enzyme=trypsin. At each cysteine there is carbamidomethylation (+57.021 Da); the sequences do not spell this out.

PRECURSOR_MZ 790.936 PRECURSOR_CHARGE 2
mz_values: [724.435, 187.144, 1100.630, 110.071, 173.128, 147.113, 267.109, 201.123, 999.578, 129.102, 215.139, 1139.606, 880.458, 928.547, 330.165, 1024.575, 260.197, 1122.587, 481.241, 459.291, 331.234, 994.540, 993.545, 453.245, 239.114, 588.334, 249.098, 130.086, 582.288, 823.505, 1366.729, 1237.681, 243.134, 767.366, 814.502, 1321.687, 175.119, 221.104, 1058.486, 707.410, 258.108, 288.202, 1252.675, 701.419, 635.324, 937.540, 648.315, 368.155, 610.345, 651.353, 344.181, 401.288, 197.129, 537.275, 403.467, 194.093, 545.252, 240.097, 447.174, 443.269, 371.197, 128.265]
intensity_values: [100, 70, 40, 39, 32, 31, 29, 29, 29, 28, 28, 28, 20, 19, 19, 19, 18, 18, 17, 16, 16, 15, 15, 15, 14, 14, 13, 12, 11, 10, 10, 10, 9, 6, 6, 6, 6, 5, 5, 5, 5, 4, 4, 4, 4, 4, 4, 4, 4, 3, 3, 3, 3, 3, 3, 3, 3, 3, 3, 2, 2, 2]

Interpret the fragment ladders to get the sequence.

Precursor m/z 790.936 at 2+ works out to 1579.857 Da neutral mass.

y series, read from the C-terminus, starting from water plus a proton (19.018):
y1 147.113: +128.095 = K
y2 260.197: +113.084 = L/I
y3 331.234: +71.037 = A
y4 459.291: +128.057 = Q
y5 588.334: +129.043 = E
y6 701.419: +113.085 = L/I
y7 814.502: +113.083 = L/I
y8 928.547: +114.045 = N
y9 999.578: +71.031 = A
y10 1100.630: +101.052 = T
y11 1237.681: +137.051 = H
y12 1366.729: +129.048 = E
What remains between the final y ion and the whole peptide (MH+)? 214.14 = a gap that fits L/I + T (order open)

The b-ion series, read from the N-terminus, with a start of 1.007 (one proton):
b2 215.139: +214.132 = a gap that fits L/I + T (order open)
b3 344.181: +129.042 = E
b4 481.241: +137.060 = H
b5 582.288: +101.047 = T
b7 767.366: +185.078 = a gap that fits A + N, or G + Q (order open)
b8 880.458: +113.092 = L/I
b9 993.545: +113.087 = L/I
b10 1122.587: +129.042 = E
b12 1321.687: +199.100 = a gap that fits A + Q (order open)
Subtract the last b ion from the whole peptide (MH+, less water): 241.17 = a gap that fits K + L/I (order open)

From these steps alone: {214.132}EHTANLLEQALK. I and L are not distinguished.

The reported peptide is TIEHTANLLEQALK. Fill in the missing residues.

Gap 214.132 -> TI (214.132)
Whole peptide: calculated 1579.857 Da, measured 1579.857.

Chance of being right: 99%
Assignments:
m/z 110.071: imm. H
m/z 129.102: y1-H2O
m/z 130.086: y1-NH3
m/z 147.113: y1
m/z 187.144: a2
m/z 197.129: b2-H2O
m/z 215.139: b2
m/z 221.104: int(HT-H2O)
m/z 239.114: int(HT)
m/z 240.097: int(EQ-H2O)
m/z 243.134: int(IE)
m/z 249.098: int(EH-H2O)
m/z 258.108: int(EQ)
m/z 260.197: y2
m/z 267.109: int(EH)
m/z 331.234: y3
m/z 344.181: b3
m/z 368.155: int(EHT)
m/z 371.197: int(LEQ)
m/z 453.245: a4
m/z 459.291: y4
m/z 481.241: b4
m/z 582.288: b5
m/z 588.334: y5
m/z 610.345: y11-H2O^2+
m/z 701.419: y6
m/z 767.366: b7
m/z 814.502: y7
m/z 880.458: b8
m/z 928.547: y8
m/z 993.545: b9
m/z 994.540: b9 iso1
m/z 999.578: y9
m/z 1100.630: y10
m/z 1122.587: b10
m/z 1237.681: y11
m/z 1321.687: b12
m/z 1366.729: y12